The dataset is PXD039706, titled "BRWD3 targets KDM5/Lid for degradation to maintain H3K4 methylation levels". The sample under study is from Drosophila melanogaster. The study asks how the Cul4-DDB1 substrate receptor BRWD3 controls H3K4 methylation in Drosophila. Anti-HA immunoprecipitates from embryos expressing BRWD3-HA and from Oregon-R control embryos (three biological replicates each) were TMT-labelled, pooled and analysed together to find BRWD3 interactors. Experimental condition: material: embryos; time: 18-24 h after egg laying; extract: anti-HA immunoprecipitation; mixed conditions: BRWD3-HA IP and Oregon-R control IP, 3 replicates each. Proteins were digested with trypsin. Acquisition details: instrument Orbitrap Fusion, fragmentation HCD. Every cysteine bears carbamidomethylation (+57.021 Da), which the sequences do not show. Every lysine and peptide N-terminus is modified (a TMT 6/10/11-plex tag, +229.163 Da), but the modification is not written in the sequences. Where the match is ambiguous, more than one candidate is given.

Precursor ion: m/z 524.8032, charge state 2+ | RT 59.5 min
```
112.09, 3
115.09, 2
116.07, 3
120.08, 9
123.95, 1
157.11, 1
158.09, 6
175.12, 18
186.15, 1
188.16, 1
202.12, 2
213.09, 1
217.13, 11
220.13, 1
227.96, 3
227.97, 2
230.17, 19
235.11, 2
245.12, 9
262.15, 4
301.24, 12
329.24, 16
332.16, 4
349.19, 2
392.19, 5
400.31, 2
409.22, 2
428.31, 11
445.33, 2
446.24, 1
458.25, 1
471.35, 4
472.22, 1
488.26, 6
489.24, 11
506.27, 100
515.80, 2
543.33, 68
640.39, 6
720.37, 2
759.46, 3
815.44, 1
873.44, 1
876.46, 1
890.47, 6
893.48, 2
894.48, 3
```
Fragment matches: 175.12 is y1 +R; 262.15 is y2 +S; 409.22 is y3 +F; 506.27 is y4 +P; 720.37 is y6 +VD; 329.24 is b1 +V; 428.31 is b2 +V; 543.33 is b3 +D; 640.39 is b4 +P; 157.11 is y1-H2O; 158.09 is y1-NH3; 245.12 is y2-NH3; 392.19 is y3-NH3; 488.26 is y4-H2O; 489.24 is y4-NH3; 301.24 is a1; 400.31 is a2; 515.80 is precursor-H2O²⁺; 213.09 is internal-DP; 235.11 is internal-FS; 332.16 is internal-PFS; 112.09 is immonium R-NH3; 120.08 is immonium F; 230.17 is cleaved tag
Top hit: VVDPFSR - near certain, 99%
Molecular formula: C45[13C]4H78N11[15N]O13; Theoretical neutral mass: 1047.5916 Da; Mass error: +0.2 ppm; Share of listed intensity explained: 84%; Backbone bonds with an ion: 6 of 6; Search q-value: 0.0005; Taxon: Drosophila melanogaster; Order not shown by the fragments: none